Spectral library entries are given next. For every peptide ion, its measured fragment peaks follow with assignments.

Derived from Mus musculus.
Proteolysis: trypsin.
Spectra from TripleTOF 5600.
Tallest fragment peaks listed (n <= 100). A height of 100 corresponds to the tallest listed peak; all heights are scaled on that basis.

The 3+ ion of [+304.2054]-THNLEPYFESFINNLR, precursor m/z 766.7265
110.072 32 immonium H
136.077 20 immonium Y
141.102 18
143.107 19
145.106 17
160.086 16
162.101 16
163.110 16
171.064 27
175.118 20 y1
201.184 16
219.191 14
225.117 12
231.116 12
233.126 37
249.126 11
252.111 14
255.083 16
259.099 12
261.121 36
267.111 14
270.117 11
271.179 11 y2-NH3
272.161 32 b2²⁺
277.124 16
288.202 11 y2
329.180 52 b3²⁺
329.195 18
335.179 9
340.194 10
344.174 10
346.141 12
361.215 11
362.224 12
364.149 12 int(FES)
385.723 11 b4²⁺
388.250 43
404.277 10
406.257 20 b1
408.198 23
418.288 15
427.267 12
450.241 21 b5²⁺
451.320 16
452.294 10
497.312 10
499.277 20
507.266 10
516.296 18 y4
531.327 8
543.310 23 b2
555.252 11
591.335 11
624.283 16
629.369 25 y5
656.283 9
657.356 29 b3
690.388 9
706.367 11
724.397 11
741.363 12
770.447 17 b4
776.430 27 y6
778.422 14
813.433 12
863.457 28 y7
863.492 20
871.477 19
881.487 18 b5-H2O
899.479 34 b5
899.513 14
904.442 10
934.508 7
974.471 9
980.527 7
992.507 16 y8
992.539 22
995.550 20
1006.537 7
1061.590 7
1066.578 9
1121.562 7 y9-H2O
1122.578 10 y9-NH3
1138.542 7
1139.561 45
1139.605 32 y9
1302.592 11
1302.661 18 y10
1381.699 7 y11-H2O
1385.807 9
1399.685 100 y11
Confidence: 0.99

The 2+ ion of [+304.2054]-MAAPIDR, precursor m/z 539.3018
110.070 4
112.088 6 immonium R-NH3
139.085 3
141.097 7
143.099 7
145.099 4
145.108 5
147.109 5
149.117 3
157.095 4
158.081 15
160.086 81
161.111 4
162.093 17
165.118 2
166.102 4
171.105 3
175.118 42 y1
183.148 12
201.181 15
203.184 5
205.191 4
211.151 3
216.091 4
219.193 7
221.193 3
230.114 2
244.089 3
255.084 3
273.118 5 y2-NH3
283.162 2
289.104 4
290.141 4 y2
304.233 4
305.213 7 intact tag
307.192 2
315.103 2
317.200 9
325.219 4
326.174 8 int(PID)
343.208 2
392.244 3
397.210 2 int(APID)
408.259 5 a1
428.221 3
430.223 2
436.251 24 b1
437.244 3
440.257 4
451.318 3
466.238 3
479.290 3 a2
483.261 17 y4-NH3
484.277 3
488.282 3
500.285 17 y4
506.311 3
506.338 3
507.290 20 b2
548.364 3
554.290 5 y5-NH3
554.318 2
571.321 11 y5
578.328 20 b3
579.310 2
633.350 3
642.359 27 y6
643.378 4
652.328 2
678.350 2
696.365 4
745.375 2
748.374 2
756.386 5
760.390 3
773.397 60
773.418 24
774.371 2
788.464 3 b5
816.459 2
855.397 3
855.434 2
859.405 6
859.433 7
900.456 4
903.492 6 b6
911.485 4
915.487 3
919.436 2
919.494 3
929.488 10
931.513 3
932.510 4
933.485 7
933.512 8
935.513 6
936.509 7
937.497 5
937.549 2
1077.602 100 prec
Confidence: 0.98

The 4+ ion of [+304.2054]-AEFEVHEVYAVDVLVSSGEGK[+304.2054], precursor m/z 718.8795
110.071 26 immonium H
136.078 20 immonium Y
141.092 22
141.105 17
143.103 33
145.104 24
147.109 16
159.100 20
160.087 33
162.105 17
169.100 13
171.059 22
171.113 16
175.118 23
201.174 13
201.189 28
203.184 23
219.194 26
240.143 16
255.090 13
305.202 13
310.113 11
313.140 11
322.185 9
323.223 20
340.155 13
345.158 9
347.217 10
362.220 9
371.154 10
376.245 9 b1
380.205 9
403.281 10
404.271 13
419.246 9
420.245 11
426.223 9 y6-NH3²⁺
428.178 9
432.270 10
434.259 13
440.263 9
441.222 9
448.195 14
451.316 59 y1
461.291 11
463.274 13
472.185 11
477.240 11
505.283 15 b2
508.331 29 y2
509.259 11 b6²⁺
522.344 11
527.318 11
548.273 12
565.313 14
570.304 15
582.296 12
605.353 9
609.440 15
623.315 31 b8²⁺
633.353 16
637.380 12 y3
641.378 9
651.337 11
654.333 11
663.360 20
694.399 20 y4
706.381 14
731.427 13
738.399 13
759.435 22
765.406 14
767.390 11
781.402 22 b4
802.430 20
806.452 11
832.448 20
850.441 13 y6-H2O
867.461 10
868.461 23 y6
873.524 11
880.440 22
880.484 13 b5
890.489 13
895.487 15
921.478 14
938.381 11
968.516 13
984.558 13
1001.534 17
1001.543 11
1017.544 13 b6
1146.578 48 b7
1202.617 11 b20-H2O²⁺
1245.624 9 b8
1408.690 51 b9
1427.756 11
1436.757 17 prec²⁺
1479.741 43 b10
1693.833 100 b12
Confidence: 0.99